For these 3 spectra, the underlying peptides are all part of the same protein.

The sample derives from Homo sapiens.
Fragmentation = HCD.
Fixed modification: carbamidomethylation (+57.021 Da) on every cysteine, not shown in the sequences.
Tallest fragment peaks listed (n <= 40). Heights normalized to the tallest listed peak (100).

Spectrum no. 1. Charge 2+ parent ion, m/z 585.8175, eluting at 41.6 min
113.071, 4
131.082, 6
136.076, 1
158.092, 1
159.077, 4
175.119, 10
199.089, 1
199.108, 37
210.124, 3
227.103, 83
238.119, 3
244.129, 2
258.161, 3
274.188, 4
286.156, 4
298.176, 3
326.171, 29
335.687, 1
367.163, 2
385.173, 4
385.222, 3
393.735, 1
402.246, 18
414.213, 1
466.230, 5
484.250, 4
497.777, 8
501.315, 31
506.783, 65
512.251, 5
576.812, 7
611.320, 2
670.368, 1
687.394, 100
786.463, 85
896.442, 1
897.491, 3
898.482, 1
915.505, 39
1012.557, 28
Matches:
* GTPEVWVQVR - firm
Ion assignments: y5+ at 687.39, y6+ at 786.46, int. PE at 227.10, y8++ at 506.78, y7+ at 915.51, int. TP at 199.11, y4+ at 501.32, int. PEV at 326.17, y8+ at 1012.56, y3+ at 402.25, y1+ at 175.12, y8-H2O++ at 497.78, precursor-H2O++ at 576.81, a2+ at 131.08, int. PEVW at 512.25, b5-H2O+ at 466.23, b2+ at 159.08, int. VW at 286.16, y2+ at 274.19, b4+ at 385.17, y7-H2O+ at 897.49, b3-H2O+ at 238.12, y3-NH3+ at 385.22, int. VW-CO at 258.16, b4-H2O+ at 367.16, int. PEVWV at 611.32, y6++ at 393.74, y5-NH3+ at 670.37, int. WVQ at 414.21, y1-NH3+ at 158.09, y7-NH3+ at 898.48, y5-NH3++ at 335.69

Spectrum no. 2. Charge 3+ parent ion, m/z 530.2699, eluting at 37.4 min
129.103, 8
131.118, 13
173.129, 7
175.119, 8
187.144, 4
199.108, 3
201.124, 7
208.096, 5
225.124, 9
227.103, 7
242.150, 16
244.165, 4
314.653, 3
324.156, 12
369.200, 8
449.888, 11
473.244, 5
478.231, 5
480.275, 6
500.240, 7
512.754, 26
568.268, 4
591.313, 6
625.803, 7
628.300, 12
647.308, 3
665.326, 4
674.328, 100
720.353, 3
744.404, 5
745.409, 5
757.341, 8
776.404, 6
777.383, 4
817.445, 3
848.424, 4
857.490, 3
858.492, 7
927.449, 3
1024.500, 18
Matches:
* LQPPEPGLEGAMGHR - firm
Ion assignments: y13++ at 674.33, y10++ at 512.75, y10+ at 1024.50, b2+ at 242.15, y6+ at 628.30, int. PPE at 324.16, y13+++ at 449.89, b2-NH3+ at 225.12, y1+ at 175.12, y7+ at 757.34, y3+ at 369.20, y12++ at 625.80, int. PE at 227.10, y4+ at 500.24, int. PPEPGL at 591.31, int. PPEPG at 478.23, y11-H2O++ at 568.27, y13-H2O++ at 665.33, y6++ at 314.65, y9+ at 927.45, int. PE-CO at 199.11

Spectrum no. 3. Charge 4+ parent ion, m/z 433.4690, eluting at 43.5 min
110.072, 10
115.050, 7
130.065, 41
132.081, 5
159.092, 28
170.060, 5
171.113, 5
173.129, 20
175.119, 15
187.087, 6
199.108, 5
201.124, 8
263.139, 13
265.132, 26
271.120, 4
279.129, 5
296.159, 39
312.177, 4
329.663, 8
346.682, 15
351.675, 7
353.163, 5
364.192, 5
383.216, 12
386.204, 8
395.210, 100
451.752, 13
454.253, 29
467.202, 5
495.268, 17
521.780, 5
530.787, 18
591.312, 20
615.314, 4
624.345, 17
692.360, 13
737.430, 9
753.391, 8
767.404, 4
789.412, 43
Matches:
* GGPSWWASLPTHAAHR - firm
Ion assignments: y7++ at 395.21, y7+ at 789.41, y5++ at 296.16, y4+ at 454.25, Imm-W at 159.09, int. SL-CO at 173.13, y5+ at 591.31, y10++ at 530.79, y9++ at 495.27, y1+ at 175.12, y6++ at 346.68, y6+ at 692.36, y8++ at 451.75, y3+ at 383.22, Imm-H at 110.07, y7-H2O++ at 386.20, int. SL at 201.12, b2+ at 115.05, y10-H2O++ at 521.78, int. PT at 199.11, b5-H2O+ at 467.20, int. PT-CO at 171.11, y2+ at 312.18, y11-NH3++ at 615.31

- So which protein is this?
  Transmembrane protein PVRIG (PVRIG, Q6DKI7).

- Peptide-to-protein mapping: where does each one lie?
  LQPPEPGLEGAMGHR (10-24), GTPEVWVQVR (40-49), GGPSWWASLPTHAAHR (252-267).

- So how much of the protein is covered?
  Coverage 13% (41/326 residues).